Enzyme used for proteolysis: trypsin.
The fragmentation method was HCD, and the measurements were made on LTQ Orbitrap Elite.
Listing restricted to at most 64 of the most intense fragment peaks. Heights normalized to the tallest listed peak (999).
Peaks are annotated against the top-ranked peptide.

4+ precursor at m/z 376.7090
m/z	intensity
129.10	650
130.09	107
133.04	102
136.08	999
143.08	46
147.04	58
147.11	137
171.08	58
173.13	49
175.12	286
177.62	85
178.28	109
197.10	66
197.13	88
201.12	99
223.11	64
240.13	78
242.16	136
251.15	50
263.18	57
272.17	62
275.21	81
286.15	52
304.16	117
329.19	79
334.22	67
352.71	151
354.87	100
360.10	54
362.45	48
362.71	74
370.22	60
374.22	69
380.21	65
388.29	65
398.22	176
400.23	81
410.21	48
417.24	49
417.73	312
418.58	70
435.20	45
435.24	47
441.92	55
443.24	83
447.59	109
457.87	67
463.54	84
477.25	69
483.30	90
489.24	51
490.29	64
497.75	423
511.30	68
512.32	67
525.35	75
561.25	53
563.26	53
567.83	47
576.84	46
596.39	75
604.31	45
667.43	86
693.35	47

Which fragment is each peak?
mz,ion
147.11,y1 +K
275.21,y2 +K
388.29,y3 +I
525.35,y4 +H
263.18,y4 2+
596.39,y5 +A
667.43,y6 +A
334.22,y6 2+
512.32,y9 2+ +KDI
576.84,y10 2+ +E
418.58,y11 3+ +T
447.59,y12 3+ +S
129.10,y1-H2O
130.09,y1-NH3
567.83,y10-H2O 2+
223.11,a2
136.08,Imm-Y

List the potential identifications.
YSTEKDIAAHIKK (firm)

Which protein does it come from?
Dynein light chain (BC048507, Q80ZS7), residues 32 to 44.